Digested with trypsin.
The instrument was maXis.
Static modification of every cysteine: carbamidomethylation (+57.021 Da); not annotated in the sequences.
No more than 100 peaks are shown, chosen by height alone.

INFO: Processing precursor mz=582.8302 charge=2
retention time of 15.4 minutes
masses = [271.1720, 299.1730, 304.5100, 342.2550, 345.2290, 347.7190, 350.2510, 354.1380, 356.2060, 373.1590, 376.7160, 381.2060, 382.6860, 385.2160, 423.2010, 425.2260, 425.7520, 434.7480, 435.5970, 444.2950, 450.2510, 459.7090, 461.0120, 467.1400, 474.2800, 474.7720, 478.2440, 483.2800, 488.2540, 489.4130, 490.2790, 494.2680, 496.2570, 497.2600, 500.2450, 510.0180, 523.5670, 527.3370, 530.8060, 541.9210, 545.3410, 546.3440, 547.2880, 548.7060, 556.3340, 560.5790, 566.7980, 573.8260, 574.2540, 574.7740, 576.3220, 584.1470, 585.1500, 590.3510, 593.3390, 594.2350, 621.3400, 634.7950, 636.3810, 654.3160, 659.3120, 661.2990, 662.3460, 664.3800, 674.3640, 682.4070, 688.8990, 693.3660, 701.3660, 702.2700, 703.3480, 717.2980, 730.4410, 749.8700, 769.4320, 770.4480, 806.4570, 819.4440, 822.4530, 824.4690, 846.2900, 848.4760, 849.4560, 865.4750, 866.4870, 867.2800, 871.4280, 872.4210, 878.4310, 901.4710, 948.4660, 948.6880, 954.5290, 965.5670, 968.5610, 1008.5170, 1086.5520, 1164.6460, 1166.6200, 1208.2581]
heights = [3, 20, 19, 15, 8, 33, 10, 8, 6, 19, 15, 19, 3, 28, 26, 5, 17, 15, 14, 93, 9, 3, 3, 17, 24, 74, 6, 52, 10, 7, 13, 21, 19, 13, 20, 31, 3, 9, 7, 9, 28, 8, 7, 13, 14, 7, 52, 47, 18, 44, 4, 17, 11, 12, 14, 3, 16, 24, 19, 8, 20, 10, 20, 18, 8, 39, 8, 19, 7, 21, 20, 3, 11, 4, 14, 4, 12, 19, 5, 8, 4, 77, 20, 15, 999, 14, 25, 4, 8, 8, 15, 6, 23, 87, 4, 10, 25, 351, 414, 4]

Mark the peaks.
345.2290 → y3 +VAR
444.2950 → y4 +V
545.3410 → y5 +T
682.4070 → y6 +H
769.4320 → y7 +S
385.2160 → y7^2
866.4870 → y8 +P
965.5670 → y9 +V
483.2800 → y9^2
299.1730 → b3 +AQV
527.3370 → y5-H2O
664.3800 → y6-H2O
848.4760 → y8-H2O
849.4560 → y8-NH3
425.2260 → y8-NH3^2
474.2800 → y9-H2O^2
474.7720 → y9-NH3^2
703.3480 → b7-H2O
271.1720 → a3
573.8260 → precursor-H2O^2
1164.6460 → precursor
423.2010 → int(PSHT)
621.3400 → int(PSHTVV)
546.3440 → y5 13C

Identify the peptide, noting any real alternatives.
AQVPSHTVVAR
Certainty: 99%
Next best: -

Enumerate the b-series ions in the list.
b3.